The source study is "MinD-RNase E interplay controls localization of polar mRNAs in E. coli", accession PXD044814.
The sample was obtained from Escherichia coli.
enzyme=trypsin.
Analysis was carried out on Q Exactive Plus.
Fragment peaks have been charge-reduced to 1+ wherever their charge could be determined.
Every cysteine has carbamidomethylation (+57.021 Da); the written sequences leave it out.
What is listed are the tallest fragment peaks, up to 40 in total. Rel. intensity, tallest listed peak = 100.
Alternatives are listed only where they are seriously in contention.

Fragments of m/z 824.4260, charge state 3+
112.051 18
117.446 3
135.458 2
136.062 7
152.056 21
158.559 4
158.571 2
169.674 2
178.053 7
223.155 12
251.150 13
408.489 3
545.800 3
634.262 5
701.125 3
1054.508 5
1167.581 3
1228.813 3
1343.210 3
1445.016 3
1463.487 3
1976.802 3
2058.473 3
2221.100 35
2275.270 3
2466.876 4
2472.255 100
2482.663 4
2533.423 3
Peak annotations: y19^2 = 1054.508, y20 +I = 2221.100, b2 +HI = 251.150, a2 = 223.155
Sequence: HIINNTQDSVVNVDKLTYAGNR
Confidence in the match: 60%
Other contenders: something else (40%)
Observed mass: 2470.256 Da